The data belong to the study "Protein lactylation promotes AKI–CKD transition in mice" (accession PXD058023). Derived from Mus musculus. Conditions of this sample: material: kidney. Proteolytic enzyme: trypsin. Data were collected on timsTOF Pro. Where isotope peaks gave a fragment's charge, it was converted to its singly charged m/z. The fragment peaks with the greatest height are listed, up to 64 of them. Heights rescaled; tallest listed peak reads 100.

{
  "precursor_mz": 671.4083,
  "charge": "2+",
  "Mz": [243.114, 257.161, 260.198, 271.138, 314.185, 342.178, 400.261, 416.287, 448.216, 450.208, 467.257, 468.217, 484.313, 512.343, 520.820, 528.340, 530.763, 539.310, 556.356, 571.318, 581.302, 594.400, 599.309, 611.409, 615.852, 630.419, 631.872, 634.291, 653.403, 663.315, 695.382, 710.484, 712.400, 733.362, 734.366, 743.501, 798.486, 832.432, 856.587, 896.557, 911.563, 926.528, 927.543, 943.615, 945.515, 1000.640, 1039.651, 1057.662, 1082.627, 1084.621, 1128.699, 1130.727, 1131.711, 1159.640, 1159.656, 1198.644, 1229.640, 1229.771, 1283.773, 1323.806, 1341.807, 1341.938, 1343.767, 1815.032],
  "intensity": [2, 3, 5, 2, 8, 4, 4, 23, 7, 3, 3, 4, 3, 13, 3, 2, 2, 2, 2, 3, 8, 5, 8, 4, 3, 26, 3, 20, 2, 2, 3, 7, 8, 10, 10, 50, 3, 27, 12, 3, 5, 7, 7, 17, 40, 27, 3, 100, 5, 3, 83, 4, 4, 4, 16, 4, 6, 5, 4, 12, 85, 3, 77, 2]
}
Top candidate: GGVAGGSILK(hib)GVLK
Match confidence: very likely, 90%
Elemental formula: C60H108N16O18 | Theoretical neutral mass: 1340.8028 Da | Precursor mass error: -0.5 ppm | Share of listed intensity explained: 59% | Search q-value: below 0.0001 | Observed mass: 1340.802 Da | Residues whose order the peaks leave open: G1-V3, G11-V12, L13-K14
Ions assigned:
  1057.662 y10
  1341.807 precursor
  1128.699 y11
  743.501 y6
  1000.640 y9
  630.419 y5
  416.287 y4
  943.615 y8
  856.587 y7
  599.309 b8
  712.400 b9
  314.185 a5
  581.302 b8-H2O
  926.528 b10
  1082.627 b12
  260.198 y2
  468.217 b7-H2O
  342.178 b5
  484.313 LK(hib)GV internal
  571.318 a8
  1039.651 y10-H2O
  520.820 y10-NH3 2+
  528.340 SILK(hib) internal